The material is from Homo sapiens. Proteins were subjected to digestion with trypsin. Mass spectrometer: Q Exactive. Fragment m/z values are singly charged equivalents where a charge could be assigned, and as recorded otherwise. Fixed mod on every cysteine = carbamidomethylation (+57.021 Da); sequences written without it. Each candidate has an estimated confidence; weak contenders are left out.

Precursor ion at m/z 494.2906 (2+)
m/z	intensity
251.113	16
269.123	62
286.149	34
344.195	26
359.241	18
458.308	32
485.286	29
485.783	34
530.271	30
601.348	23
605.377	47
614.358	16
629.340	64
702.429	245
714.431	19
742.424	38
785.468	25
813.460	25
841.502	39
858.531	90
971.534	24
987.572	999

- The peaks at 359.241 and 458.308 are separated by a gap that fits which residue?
  The residue matching the gap of 99.067 is valine (V), residue mass 99.068.

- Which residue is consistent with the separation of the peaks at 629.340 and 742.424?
  The difference is 113.084, which corresponds to leucine or isoleucine (L/I), residue mass 113.084.

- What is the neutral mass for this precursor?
  Using (m/z − 1.00728) × 2, the mass is 986.567 Da.

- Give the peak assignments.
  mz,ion
359.241,y3 +LAR
458.308,y4 +V
605.377,y5 +F
702.429,y6 +P
858.531,y7 +R
286.149,b2 +ER
530.271,b4 +PF
629.340,b5 +V
742.424,b6 +L
813.460,b7 +A
841.502,y7-NH3
269.123,b2-NH3
601.348,a5
714.431,a6
785.468,a7
485.286,precursor-H2O²⁺
987.572,precursor
344.195,int(PFV)

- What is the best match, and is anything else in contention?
  ERPFVLAR, probability 0.99

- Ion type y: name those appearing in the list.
  y3, y4, y5, y6 and y7.

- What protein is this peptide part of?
  Neutral alpha-glucosidase AB (GANAB, Q14697), residues 595 to 602.

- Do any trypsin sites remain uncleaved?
  Zero missed sites.

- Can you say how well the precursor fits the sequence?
  The m/z calculates to 494.2904, so the error is +0.5 ppm.